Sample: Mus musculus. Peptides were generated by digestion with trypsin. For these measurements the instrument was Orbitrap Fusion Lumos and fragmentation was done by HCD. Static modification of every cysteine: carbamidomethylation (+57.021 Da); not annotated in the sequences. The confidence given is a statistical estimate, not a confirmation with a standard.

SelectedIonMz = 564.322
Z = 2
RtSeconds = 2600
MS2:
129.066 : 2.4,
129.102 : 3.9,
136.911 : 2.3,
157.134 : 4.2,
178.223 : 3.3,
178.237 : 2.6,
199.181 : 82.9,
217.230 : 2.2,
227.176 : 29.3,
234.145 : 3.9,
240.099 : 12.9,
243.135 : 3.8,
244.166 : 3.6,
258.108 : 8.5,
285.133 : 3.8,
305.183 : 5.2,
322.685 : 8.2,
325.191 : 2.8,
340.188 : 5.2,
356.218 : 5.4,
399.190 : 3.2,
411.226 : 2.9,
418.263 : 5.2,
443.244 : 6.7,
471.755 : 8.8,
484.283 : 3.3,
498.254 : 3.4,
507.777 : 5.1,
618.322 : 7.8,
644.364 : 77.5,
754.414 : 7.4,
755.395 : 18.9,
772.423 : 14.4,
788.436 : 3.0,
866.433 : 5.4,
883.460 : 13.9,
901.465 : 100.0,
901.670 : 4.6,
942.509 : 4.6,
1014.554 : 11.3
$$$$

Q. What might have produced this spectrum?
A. LIEQPELASK
Conf.: firm, 99%

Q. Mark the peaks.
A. {"234.145": "y2", "305.183": "y3", "418.263": "y4", "644.364": "y6", "322.685": "y6²⁺", "772.423": "y7", "901.465": "y8", "1014.554": "y9", "507.777": "y9²⁺", "227.176": "b2", "356.218": "b3", "484.283": "b4", "129.102": "y1-H2O", "754.414": "y7-H2O", "755.395": "y7-NH3", "883.460": "y8-H2O", "199.181": "a2", "240.099": "internal-EQ-H2O", "243.135": "internal-IE", "258.108": "internal-EQ", "340.188": "internal-PEL", "411.226": "internal-PELA", "498.254": "internal-PELAS"}

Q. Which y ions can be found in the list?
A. y2, y3, y4, y6, y7, y8 and y9.

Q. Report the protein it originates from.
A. Dihydrofolate reductase (Dhfr, P00375), residues 100 to 109.

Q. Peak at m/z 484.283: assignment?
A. m/z 484.283: b4, the first 4 residues (LIEQ), charge 1+.